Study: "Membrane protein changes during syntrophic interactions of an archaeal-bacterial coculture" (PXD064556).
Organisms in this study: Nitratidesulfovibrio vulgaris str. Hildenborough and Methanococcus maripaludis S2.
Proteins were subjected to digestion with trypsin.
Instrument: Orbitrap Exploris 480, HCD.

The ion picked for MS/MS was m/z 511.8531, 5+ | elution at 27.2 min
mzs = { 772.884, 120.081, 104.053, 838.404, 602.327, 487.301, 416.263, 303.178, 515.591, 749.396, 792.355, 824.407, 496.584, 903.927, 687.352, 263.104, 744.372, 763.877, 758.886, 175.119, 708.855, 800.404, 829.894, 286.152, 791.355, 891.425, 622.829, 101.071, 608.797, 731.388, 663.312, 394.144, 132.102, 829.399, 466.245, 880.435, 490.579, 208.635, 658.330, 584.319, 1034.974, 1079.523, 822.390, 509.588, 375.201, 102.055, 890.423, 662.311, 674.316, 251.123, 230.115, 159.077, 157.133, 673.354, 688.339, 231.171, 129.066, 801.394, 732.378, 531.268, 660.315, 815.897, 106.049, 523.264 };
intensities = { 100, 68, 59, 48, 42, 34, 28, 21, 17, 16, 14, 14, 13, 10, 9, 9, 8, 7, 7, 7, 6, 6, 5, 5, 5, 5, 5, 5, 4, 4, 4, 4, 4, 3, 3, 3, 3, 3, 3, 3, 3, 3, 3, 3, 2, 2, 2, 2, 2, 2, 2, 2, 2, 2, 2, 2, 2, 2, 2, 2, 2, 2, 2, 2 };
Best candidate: GATVHGHSLRLDENGMMFDALQR
Estimated probability: 0.99
Mods: none
Elemental formula: C107H171N35O34S2
Explained intensity: 83%
Bond coverage: 15 of 22
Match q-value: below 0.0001
Species: Methanococcus maripaludis
Observed mass: 2554.229 Da
Residues the ladder does not order: G1-A2, V4-H5, H7-D12
Ion assignments:
  101.07 a2
  102.06 immonium E
  104.05 immonium M
  120.08 immonium F
  129.07 b2
  175.12 y1
  208.64 y3++
  230.12 b3
  263.10 int FD
  286.15 y2-NH3
  303.18 y2
  375.20 y6++
  394.14 int MFD
  416.26 y3
  466.25 b5
  487.30 y4
  496.58 b14+++
  515.59 b15+++
  523.26 b6
  584.32 y5-H2O
  602.33 y5
  622.83 b12++
  687.35 b13++
  731.39 y6-H2O
  744.37 b14++
  749.40 y6
  763.88 b15-H2O++
  772.88 b15++
  829.40 b16-H2O++
  829.89 b16-NH3++
  838.40 b16++
  880.44 y7
  903.93 b17++
  1034.97 b19++